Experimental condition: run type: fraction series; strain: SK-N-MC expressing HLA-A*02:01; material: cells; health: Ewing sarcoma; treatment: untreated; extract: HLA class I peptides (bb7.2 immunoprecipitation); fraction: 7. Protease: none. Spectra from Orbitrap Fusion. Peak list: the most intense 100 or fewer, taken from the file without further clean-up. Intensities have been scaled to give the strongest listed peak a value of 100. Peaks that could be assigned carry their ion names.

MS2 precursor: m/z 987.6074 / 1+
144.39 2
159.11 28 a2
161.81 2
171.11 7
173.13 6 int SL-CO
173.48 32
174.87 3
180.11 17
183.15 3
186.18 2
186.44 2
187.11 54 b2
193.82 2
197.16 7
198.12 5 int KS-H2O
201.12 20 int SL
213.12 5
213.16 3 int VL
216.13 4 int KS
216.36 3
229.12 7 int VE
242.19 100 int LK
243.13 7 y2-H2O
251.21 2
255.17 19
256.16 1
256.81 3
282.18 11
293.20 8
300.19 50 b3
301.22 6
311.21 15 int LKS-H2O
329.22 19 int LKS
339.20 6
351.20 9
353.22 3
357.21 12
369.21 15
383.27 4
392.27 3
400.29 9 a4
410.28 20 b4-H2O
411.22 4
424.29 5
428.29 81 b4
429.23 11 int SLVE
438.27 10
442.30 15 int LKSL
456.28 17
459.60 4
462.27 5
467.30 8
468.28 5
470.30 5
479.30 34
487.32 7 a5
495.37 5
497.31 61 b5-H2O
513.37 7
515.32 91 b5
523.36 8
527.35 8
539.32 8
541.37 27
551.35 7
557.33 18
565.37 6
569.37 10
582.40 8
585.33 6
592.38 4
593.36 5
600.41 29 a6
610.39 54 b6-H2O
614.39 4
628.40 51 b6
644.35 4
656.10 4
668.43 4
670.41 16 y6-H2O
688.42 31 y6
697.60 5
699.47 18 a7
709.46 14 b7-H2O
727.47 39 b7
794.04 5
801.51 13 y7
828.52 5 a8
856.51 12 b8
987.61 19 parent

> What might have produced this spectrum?
1) SVLKSLVEI: confident

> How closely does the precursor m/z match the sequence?
-1.1 ppm, based on a calculated m/z of 987.6085.

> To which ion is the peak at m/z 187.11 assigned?
The ion b2 accounts for m/z 187.11: the first 2 residues (SV), charge 1+.

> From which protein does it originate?
Importin-5 (IPO5, O00410), residues 235 to 243.